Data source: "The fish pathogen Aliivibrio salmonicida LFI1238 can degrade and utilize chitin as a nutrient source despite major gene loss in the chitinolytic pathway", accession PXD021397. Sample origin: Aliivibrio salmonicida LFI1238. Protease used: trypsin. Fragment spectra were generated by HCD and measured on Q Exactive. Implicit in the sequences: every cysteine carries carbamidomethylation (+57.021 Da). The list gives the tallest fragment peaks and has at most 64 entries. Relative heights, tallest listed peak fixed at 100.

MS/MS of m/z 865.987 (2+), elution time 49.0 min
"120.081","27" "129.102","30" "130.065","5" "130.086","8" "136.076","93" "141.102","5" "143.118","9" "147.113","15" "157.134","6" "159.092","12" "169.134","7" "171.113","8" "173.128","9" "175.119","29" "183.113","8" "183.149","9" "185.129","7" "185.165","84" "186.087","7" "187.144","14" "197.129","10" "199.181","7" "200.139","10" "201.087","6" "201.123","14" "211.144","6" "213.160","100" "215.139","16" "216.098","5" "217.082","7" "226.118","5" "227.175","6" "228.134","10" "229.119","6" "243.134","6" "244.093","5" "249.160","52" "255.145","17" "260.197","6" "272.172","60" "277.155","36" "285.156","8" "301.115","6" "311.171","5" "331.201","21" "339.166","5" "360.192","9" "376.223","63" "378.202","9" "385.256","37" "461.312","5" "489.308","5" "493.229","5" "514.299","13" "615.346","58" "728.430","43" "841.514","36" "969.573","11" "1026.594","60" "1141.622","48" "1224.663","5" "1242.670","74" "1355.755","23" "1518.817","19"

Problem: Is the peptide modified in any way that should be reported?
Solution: No.

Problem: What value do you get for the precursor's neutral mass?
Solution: Neutral mass: 1729.959 Da; formula: (m/z − 1.00728) × 2.

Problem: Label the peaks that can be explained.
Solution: 136.076 imm(Y), 175.119 y1, 183.149 internal-LP-CO, 185.165 a2, 186.087 internal-GQ, 187.144 internal-LT-CO, 197.129 internal-LT-H2O, 199.181 internal-LI-CO, 211.144 internal-LP, 213.160 b2, 215.139 internal-LT, 217.082 internal-TD, 227.175 internal-LI, 243.134 internal-EL, 249.160 internal-IY-CO, 255.145 y2-NH3, 272.172 y2, 277.155 internal-IY, 301.115 internal-DGQ, 360.192 internal-YLT-H2O, 376.223 b3, 378.202 internal-YLT, 385.256 y3, 461.312 a4, 489.308 b4, 493.229 internal-YLTD, 514.299 y4, 615.346 y5, 728.430 y6, 841.514 y7, 969.573 y8, 1026.594 y9, 1141.622 y10, 1224.663 y11-H2O, 1242.670 y11, 1355.755 y12, 1518.817 y13

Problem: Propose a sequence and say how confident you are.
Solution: VIYLTDGQLITELPR [almost certain]

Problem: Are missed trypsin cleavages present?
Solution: Missed cleavages: none.

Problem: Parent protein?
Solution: Hemolysin-type calcium-binding protein (VSAL_II0020, B6EQ12), residues 2596 to 2610.

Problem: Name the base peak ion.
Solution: m/z 213.160 is b2: the first 2 residues (VI), charge 1+.

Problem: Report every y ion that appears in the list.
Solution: y1, y2, y3, y4, y5, y6, y7, y8, y9, y10, y11, y12 and y13.